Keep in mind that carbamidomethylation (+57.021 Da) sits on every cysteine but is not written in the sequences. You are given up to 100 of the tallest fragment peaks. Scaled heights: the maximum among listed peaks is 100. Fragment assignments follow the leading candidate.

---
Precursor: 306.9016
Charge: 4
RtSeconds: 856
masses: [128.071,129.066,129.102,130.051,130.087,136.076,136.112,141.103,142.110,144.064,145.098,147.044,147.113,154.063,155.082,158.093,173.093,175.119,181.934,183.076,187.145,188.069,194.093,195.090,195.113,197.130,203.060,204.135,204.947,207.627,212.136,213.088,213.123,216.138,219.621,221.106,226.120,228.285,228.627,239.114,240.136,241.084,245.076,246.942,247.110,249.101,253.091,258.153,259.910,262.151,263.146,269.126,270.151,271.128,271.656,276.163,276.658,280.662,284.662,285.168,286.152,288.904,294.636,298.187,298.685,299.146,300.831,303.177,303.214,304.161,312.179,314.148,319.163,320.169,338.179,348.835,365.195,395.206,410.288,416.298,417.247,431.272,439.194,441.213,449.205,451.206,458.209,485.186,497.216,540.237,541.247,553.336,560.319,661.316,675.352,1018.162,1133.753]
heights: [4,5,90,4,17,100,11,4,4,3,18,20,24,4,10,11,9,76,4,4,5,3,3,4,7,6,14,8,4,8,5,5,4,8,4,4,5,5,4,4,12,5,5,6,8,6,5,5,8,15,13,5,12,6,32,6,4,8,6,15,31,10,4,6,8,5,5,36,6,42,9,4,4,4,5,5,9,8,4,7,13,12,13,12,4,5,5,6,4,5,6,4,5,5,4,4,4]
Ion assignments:
- y1 +R, 175.119
- y2 +Q, 303.177
- y3 +K, 431.272
- y3++, 216.138
- y4 +E, 560.319
- y4++, 280.662
- y5 +D, 675.352
- y5++, 338.179
- y1-NH3, 158.093
- y2-H2O, 285.168
- y2-NH3, 286.152
- y3-NH3++, 207.627
- y4-H2O++, 271.656
- y7-H2O++, 458.209
- imm Y, 136.076
Candidate: YKEEDEKQR
ID confidence: 99%
Lower-ranked matches: n/a
Modified residues: none; Elemental formula: C51H81N15O20; Intensity explained: 34%; Bonds covered: 5 of 8; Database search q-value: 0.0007; Residues the ladder does not order: Y1-E4

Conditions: The sample originates from Bombyx mori. Experimental condition: material: whole animal; time: egg, freshly laid (white); stage: egg. The digesting enzyme was trypsin. Note that the data were acquired on Orbitrap Exploris 480 with HCD fragmentation.